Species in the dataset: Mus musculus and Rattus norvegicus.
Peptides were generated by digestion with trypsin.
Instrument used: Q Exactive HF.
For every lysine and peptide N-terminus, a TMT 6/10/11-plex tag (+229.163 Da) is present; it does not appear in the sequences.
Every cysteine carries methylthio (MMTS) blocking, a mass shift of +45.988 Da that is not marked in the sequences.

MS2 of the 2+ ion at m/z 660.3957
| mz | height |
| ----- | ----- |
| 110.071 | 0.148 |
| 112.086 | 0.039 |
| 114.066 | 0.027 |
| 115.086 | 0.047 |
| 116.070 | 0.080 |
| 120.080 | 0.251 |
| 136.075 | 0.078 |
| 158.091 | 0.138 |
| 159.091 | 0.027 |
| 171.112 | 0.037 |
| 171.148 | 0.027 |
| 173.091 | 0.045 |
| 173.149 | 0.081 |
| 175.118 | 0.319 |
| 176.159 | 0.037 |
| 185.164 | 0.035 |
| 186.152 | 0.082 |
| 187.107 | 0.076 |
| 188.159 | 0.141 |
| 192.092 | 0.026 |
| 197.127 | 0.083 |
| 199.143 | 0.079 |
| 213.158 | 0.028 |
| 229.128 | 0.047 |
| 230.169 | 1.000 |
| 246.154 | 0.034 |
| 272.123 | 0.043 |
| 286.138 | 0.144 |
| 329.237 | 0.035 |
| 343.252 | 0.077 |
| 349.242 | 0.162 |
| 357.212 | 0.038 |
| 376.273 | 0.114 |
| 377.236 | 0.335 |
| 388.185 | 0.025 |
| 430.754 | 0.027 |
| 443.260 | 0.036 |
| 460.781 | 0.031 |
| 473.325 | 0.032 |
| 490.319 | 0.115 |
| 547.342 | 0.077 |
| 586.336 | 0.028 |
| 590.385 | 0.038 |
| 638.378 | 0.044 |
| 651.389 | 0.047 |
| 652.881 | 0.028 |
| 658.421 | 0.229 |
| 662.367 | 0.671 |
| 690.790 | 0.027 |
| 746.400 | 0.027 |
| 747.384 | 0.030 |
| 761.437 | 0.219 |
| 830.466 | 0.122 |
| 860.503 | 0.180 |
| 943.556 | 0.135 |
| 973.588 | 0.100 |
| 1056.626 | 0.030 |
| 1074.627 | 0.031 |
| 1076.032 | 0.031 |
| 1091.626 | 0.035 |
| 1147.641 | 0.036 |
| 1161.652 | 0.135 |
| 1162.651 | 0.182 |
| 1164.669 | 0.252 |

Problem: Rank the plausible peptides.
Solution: FLGDVVLTAR
Posterior probability: 0.99

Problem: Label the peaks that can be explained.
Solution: imm. R-NH3 112.086; imm. F 120.080; y(1)-NH3+ 158.091; int. LG 171.112; int. VV-CO 171.148; int. TA 173.091; y(1)+ 175.118; int. VL-CO 185.164; int. VV 199.143; int. VL 213.158; y(2)-NH3+ 229.128; tag ion 230.169; y(2)+ 246.154; int. GDV 272.123; int. LGD 286.138; a(1)+ 349.242; b(1)+ 377.236; y(4)-NH3+ 443.260; b(2)+ 490.319; b(3)+ 547.342; p-H2O++ 651.389; y(6)+ 658.421; b(4)+ 662.367; b(5)+ 761.437; y(8)+ 830.466; b(6)+ 860.503; y(9)+ 943.556; b(7)+ 973.588; b(8)-H2O+ 1056.626; b(8)+ 1074.627

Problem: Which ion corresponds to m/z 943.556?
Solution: m/z 943.556 is labelled y(9)+, which refers to the last 9 residues (LGDVVLTAR), charge 1+.

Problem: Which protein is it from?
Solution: Carbonyl reductase [NADPH] 1 (Cbr1, P47727, Rattus norvegicus), residues 29 to 38 (not unique: other genes encoding it, 2).

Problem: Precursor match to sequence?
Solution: Taking 660.3979 as the calculated m/z, the error equals -3.3 ppm.